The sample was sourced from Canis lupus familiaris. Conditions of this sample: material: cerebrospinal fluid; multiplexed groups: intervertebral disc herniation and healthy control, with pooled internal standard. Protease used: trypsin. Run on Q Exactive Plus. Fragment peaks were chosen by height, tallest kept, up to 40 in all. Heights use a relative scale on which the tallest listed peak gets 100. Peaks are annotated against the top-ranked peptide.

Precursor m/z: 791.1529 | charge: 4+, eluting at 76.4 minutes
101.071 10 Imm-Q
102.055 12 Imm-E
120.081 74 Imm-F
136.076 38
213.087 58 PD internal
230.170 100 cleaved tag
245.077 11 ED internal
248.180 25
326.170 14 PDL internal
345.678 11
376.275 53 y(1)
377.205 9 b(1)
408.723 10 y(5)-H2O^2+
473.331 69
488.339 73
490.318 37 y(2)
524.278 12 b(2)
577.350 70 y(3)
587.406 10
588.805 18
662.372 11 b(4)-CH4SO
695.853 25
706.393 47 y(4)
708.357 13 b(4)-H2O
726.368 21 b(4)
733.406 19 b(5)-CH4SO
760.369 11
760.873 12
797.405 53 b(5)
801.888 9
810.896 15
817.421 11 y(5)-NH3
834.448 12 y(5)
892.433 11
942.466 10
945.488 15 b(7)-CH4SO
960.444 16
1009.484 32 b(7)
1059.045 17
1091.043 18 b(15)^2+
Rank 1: (tmt)-M(ox)FTTAPDLVNK(tmt)EDEDFQESNK(tmt), probability 99%
Modified residues: a TMT 6/10/11-plex tag on the N-terminus, oxidation on M1, a TMT 6/10/11-plex tag on K11 and a TMT 6/10/11-plex tag on K21; Precursor mass error: -0.6 ppm; Share of listed intensity explained: 66%; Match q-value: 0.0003; Precursor neutral mass: 3160.582 Da; Residues whose order the peaks leave open: P6-D7, L8-D15